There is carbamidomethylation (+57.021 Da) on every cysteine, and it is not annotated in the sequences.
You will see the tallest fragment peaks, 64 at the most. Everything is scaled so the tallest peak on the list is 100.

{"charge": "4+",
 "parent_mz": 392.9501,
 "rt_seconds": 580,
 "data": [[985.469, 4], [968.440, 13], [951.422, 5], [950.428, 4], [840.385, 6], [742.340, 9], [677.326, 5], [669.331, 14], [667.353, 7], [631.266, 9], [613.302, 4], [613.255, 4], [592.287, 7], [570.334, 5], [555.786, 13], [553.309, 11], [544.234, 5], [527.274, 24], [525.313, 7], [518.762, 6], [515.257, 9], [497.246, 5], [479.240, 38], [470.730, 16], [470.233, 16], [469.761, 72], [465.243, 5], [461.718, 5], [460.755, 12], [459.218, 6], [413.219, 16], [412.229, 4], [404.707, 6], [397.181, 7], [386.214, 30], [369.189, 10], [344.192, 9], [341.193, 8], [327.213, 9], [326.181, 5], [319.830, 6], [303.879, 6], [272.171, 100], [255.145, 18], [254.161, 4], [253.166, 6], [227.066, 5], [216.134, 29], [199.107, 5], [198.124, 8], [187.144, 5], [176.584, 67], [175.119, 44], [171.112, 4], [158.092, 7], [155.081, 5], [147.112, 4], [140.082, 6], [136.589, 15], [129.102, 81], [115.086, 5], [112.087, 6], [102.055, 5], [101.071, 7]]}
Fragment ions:
y2: 272.171
y8^2: 469.761
y1: 175.119
b9^2: 479.240
y3: 386.214
b2: 216.134
y9^2: 527.274
y2-NH3: 255.145
y7^2: 413.219
b9-NH3^2: 470.730
b9-H2O^2: 470.233
y2^2: 136.589
y6: 669.331
y10^2: 555.786
y8-H2O^2: 460.755
y3-NH3: 369.189
b3: 344.192
LRG internal: 327.213
b6: 631.266
y4: 515.257
b2-H2O: 198.124
y1-NH3: 158.092
b11^2: 592.287
imm. Q: 101.071
imm. R-NH3: 112.087
b4: 459.218
y7-NH3^2: 404.707
b9^3: 319.830
b10-H2O^2: 518.762
b2-NH3: 199.107
y4-H2O: 497.246
GP internal: 155.081
y12^2: 677.326
imm. E: 102.055
b3-H2O: 326.181
b6-H2O: 613.255
y11^2: 613.302
y2-H2O: 254.161
Leading candidate: SKQDGDLRGPENPR, 98%
Elemental formula: C63H105N23O24
Precursor error: +0.6 ppm
Bond coverage: 12 of 13
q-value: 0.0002
Source protein: Muscular LMNA-interacting protein (MLIP, Q5VWP3)
Measured neutral mass: 1567.771 Da
Order taken from the database: S1-K2

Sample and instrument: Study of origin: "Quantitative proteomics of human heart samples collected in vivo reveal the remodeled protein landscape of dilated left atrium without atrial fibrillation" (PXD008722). The specimen is from Homo sapiens. The sample: material: right atrium biopsy; clinical group: mitral valve regurgitation; fraction: 7. Protease: trypsin. Acquisition: HCD on Q Exactive.